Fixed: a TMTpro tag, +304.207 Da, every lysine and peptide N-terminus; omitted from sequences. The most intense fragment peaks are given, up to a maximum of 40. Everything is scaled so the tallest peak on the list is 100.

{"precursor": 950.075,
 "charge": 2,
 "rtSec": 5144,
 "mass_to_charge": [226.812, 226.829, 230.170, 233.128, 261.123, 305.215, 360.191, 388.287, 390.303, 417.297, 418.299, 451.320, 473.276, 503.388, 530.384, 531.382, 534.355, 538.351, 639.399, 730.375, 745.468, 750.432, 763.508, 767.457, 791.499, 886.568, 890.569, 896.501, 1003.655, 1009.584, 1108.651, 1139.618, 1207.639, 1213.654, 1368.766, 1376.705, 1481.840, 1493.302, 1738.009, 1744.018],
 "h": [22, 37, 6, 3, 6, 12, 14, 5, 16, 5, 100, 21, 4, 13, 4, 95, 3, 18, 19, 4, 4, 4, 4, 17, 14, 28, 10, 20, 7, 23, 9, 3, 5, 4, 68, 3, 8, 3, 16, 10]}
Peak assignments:
| m/z | ion |
|---|---|
| 418.30 | b1 |
| 531.38 | b2 |
| 1368.77 | y9 |
| 1009.58 | y6 |
| 451.32 | y1 |
| 896.50 | y5 |
| 639.40 | y3 |
| 538.35 | y2 |
| 767.46 | y4 |
| 390.30 | a1 |
| 360.19 | int(PYV) |
| 791.50 | b4 |
| 503.39 | a2 |
| 305.22 | cleaved tag |
| 890.57 | b5 |
| 1108.65 | y7 |
| 1481.84 | y10 |
| 1003.66 | b6 |
| 261.12 | int(PY) |
| 730.38 | int(PYVIEQ) |
| 763.51 | a4 |
| 750.43 | y4-NH3 |
| 473.28 | int(IPYV) |
| 233.13 | int(PY-CO) |
ID: LIPYVIEQTSK, probability 0.99
Elemental formula: C76[13C]14H149N15[15N]4O24
Calculated mass: 1898.1374 Da
Intensity explained: 76%
Cleavages seen: 9 of 10
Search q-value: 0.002
Peptide ends: one end was not made by the enzyme
Order not fixed by the main ion series: P3-Y4

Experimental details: enzyme=trypsin. Instrument for these spectra: Orbitrap Fusion Lumos.